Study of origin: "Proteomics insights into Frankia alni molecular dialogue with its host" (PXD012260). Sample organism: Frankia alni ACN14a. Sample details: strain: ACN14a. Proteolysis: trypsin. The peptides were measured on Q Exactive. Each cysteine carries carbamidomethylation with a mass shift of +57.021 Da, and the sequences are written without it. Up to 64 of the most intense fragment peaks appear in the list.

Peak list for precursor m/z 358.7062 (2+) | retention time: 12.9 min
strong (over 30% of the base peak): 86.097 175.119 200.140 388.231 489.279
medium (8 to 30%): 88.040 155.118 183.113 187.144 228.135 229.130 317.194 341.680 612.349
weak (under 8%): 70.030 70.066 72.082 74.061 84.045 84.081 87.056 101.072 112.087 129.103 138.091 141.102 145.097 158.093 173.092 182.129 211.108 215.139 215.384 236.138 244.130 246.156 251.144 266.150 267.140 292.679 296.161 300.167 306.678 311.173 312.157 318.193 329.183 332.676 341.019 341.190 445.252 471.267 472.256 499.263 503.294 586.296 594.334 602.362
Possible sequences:
1. NLTAAAR [almost certain, 99%]
Modified residues: none
Formula: C29H53N11O10
Calculated monoisotopic mass: 715.3977 Da
Matched intensity: 73%
Bond coverage: 6 of 6
Protein: ATP-dependent protease, Hsp 100, part of multi-chaperone system with DnaK, DnaJ, and GrpE (clpB, Q0RB85)
Position in protein: 174-180
Precursor neutral mass: 715.398 Da
Ions assigned:
- 175.119: y1
- 246.156: y2
- 317.194: y3
- 388.231: y4
- 489.279: y5
- 602.362: y6
- 228.135: b2
- 329.183: b3
- 158.093: y1-NH3
- 229.130: y2-NH3
- 300.167: y3-NH3
- 471.267: y5-H2O
- 472.256: y5-NH3
- 236.138: y5-H2O++
- 292.679: y6-H2O++
- 211.108: b2-NH3
- 311.173: b3-H2O
- 312.157: b3-NH3
- 87.056: a1
- 200.140: a2
- 145.097: internal TA-CO
- 173.092: internal TA
- 187.144: internal LT-CO
- 215.139: internal LT
- 244.130: internal TAA
- 74.061: immonium T
- 86.097: immonium L/I
- 112.087: immonium R-NH3